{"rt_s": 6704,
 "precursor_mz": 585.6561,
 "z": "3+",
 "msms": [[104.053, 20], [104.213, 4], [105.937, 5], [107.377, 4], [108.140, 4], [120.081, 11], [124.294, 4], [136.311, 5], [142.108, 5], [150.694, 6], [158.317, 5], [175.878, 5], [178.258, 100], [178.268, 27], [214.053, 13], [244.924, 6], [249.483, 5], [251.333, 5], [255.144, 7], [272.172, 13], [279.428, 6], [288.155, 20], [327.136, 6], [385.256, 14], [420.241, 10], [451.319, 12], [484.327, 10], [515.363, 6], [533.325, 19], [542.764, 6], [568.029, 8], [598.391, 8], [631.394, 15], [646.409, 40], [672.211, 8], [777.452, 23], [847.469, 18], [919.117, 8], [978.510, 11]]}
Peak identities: y2 +PR = 272.172, y3 +L = 385.256, y4 +V = 484.327, y5 +F = 631.394, y7 +SE = 847.469, y8 +M = 978.510, b1 +(tmtpro)-D = 420.241, b2 +L = 533.325, b3 +L = 646.409, b4 +M = 777.452, y2-NH3 = 255.144, immonium M = 104.053, immonium F = 120.081
Best hit: (tmtpro)-DLLMMSEFVLPR
Confidence: very strong, 99%
Theoretical neutral mass: 1753.9431 Da; Precursor error: +1.9 ppm; Explained intensity: 42%; Cleavages seen: 9 of 11; Protein: E3 ubiquitin-protein ligase UBR3 (Ubr3, Q5U430); Location: 201-212; Neutral mass: 1753.946 Da; Stretches of unproven order: S6-E7, P11-R12

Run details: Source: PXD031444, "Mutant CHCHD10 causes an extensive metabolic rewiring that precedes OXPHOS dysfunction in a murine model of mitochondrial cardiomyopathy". Sample: Mus musculus. Experimental condition: material: heart. Cleavage enzyme: trypsin. The instrument in this experiment was Orbitrap Fusion Lumos; ions were fragmented by HCD.